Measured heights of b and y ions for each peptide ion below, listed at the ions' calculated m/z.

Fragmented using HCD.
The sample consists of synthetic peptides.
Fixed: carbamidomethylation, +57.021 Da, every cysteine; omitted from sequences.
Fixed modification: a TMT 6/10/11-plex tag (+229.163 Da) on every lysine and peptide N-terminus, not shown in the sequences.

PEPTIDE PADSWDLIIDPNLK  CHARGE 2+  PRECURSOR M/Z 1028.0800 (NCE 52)
[
327.223 <5> b1
376.276 <35> y1
398.260 <28> b2
489.360 <13> y2
513.287 <100> b3
600.319 <21> b4
603.403 <6> y3
700.456 <11> y4
786.398 <7> b5
829.454 <3> y12++
901.425 <50> b6
1014.509 <3> b7
]

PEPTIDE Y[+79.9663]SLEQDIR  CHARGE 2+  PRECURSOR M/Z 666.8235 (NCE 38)
[
175.119 <23> y1
288.203 <100> y2
403.230 <2> y3
473.200 <8> b1
531.289 <5> y4
560.232 <5> b2
660.331 <1> y5
673.316 <9> b3
802.359 <10> b4
860.447 <2> y7
930.417 <5> b5
1045.444 <29> b6
1158.528 <5> b7
]

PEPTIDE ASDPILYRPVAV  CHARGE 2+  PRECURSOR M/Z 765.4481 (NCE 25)
[
301.207 <7> b1
385.245 <5> y4
388.239 <2> b2
503.266 <100> b3
541.346 <1> y5
573.329 <16> b8++
671.390 <2> b10++
704.409 <2> y6
706.909 <6> b11++
713.403 <4> b5
817.493 <1> y7
826.487 <3> b6
989.551 <1> b7
1027.630 <42> y9
1229.689 <2> y11
]

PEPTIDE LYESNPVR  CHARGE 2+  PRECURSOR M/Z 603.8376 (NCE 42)
[
175.119 <100> y1
274.187 <2> y2
343.254 <49> b1
371.240 <33> y3
485.283 <7> y4
506.318 <35> b2
572.315 <42> y5
635.360 <42> b3
701.358 <10> y6
722.392 <36> b4
836.435 <83> b5
864.421 <33> y7
933.488 <7> b6
]

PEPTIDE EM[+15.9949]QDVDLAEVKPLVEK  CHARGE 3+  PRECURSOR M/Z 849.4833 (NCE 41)
[
359.213 <71> b1
376.276 <76> y1
505.318 <51> y2
506.248 <5> b2
586.394 <23> y6++
604.387 <35> y3
634.307 <2> b3
635.929 <12> y7++
700.450 <5> y8++
717.471 <11> y4
735.968 <4> y9++
749.334 <10> b4
792.510 <10> y10++
814.524 <100> y5
848.402 <2> b5
850.024 <2> y11++
866.963 <1> b11++
957.072 <1> y13++
963.429 <12> b6
1076.513 <2> b7
1147.550 <2> b8
1171.781 <8> y6
1270.850 <2> y7
1276.593 <3> b9
1375.661 <1> b10
1399.892 <2> y8
1470.930 <2> y9
]

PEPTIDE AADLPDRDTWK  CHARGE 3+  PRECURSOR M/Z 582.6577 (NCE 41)
[
301.207 <13> b1
372.244 <10> b2
376.276 <27> y1
467.769 <21> y5++
484.772 <2> b7++
487.271 <100> b3
542.285 <5> b8++
562.355 <18> y2
573.809 <6> y7++
600.355 <27> b4
630.351 <40> y8++
663.403 <15> y3
687.864 <1> y9++
723.383 <2> y10++
778.430 <12> y4
812.435 <10> b6
1146.610 <2> y7
]

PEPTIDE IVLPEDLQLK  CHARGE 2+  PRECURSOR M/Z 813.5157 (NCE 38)
[
343.254 <76> b1
376.276 <37> y1
442.323 <100> b2
489.360 <27> y2
536.316 <4> y7++
555.407 <73> b3
617.418 <15> y3
730.502 <31> y4
781.502 <4> b5
845.529 <10> y5
896.529 <21> b6
974.572 <4> y6
1009.613 <5> b7
1071.625 <70> y7
1137.672 <6> b8
1184.709 <16> y8
1250.756 <3> b9
1283.777 <16> y9
]

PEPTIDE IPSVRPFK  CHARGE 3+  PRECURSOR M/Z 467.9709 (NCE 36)
[
310.702 <16> y3++
343.254 <66> b1
376.276 <31> y1
388.753 <3> y4++
391.758 <35> b5++
438.287 <3> y5++
481.803 <2> y6++
513.819 <3> b7++
523.344 <32> y2
527.339 <35> b3
530.329 <100> y7++
620.397 <81> y3
626.407 <11> b4
1059.651 <8> y7
]